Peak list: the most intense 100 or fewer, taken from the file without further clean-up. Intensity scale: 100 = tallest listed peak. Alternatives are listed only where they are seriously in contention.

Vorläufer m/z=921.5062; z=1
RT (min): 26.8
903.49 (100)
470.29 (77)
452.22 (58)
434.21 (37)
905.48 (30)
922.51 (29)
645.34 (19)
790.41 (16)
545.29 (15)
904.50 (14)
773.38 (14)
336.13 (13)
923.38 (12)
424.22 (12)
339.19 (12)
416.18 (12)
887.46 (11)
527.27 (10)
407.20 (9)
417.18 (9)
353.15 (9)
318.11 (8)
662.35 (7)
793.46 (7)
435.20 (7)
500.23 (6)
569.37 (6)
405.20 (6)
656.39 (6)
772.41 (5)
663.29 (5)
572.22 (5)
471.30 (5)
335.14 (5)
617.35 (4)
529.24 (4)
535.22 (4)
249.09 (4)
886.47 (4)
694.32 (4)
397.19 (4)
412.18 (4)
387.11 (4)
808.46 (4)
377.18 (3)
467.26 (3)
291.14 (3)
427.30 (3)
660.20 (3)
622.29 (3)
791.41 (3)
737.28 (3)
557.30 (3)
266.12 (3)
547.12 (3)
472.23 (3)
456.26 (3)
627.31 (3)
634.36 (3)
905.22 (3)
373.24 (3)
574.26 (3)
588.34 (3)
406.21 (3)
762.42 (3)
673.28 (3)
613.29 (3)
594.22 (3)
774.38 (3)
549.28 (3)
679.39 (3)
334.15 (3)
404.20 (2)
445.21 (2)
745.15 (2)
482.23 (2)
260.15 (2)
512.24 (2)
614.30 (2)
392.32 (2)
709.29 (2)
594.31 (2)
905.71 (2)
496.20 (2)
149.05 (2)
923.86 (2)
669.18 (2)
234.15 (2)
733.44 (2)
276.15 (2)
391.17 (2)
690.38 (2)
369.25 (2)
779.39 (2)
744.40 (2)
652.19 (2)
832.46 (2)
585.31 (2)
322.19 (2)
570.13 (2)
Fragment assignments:
* 260.15 = y2 +QL
* 373.24 = y3 +L
* 470.29 = y4 +P
* 569.37 = y5 +V
* 656.39 = y6 +S
* 793.46 = y7 +H
* 266.12 = b2 +QH
* 353.15 = b3 +S
* 452.22 = b4 +V
* 549.28 = b5 +P
* 662.35 = b6 +L
* 790.41 = b7 +Q
* 434.21 = b4-H2O
* 435.20 = b4-NH3
* 645.34 = b6-NH3
* 772.41 = b7-H2O
* 773.38 = b7-NH3
* 424.22 = a4
* 634.36 = a6
* 762.42 = a7
* 903.49 = precursor-H2O
* 339.19 = int PLQ
* 471.30 = y4 M+1
* 774.38 = b7-NH3 M+1
* 791.41 = b7 M+1
* 904.50 = precursor-H2O M+1
Proposed peptides:
1. QHSVPLQL (confidence 0.99)
Mods: none; Chemical formula: C41H68N12O12; Precursor mass error: -9.8 ppm; Matched intensity: 56%; Backbone bonds with an ion: 7 of 7; Taxon: Homo sapiens; Neutral mass: 920.499 Da; Stretches of unproven order: none

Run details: Sample: Homo sapiens. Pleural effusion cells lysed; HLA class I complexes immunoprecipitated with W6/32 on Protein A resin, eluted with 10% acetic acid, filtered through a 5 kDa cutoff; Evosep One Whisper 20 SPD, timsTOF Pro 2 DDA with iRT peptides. The sample: material: pleural effusion cells; clinical group: epithelioid malignant pleural mesothelioma; extract: HLA class I peptides (W6/32 immunoprecipitation). No protease step here; the peptides were measured undigested. Instrument used: Bruker Daltonics timsTOF series.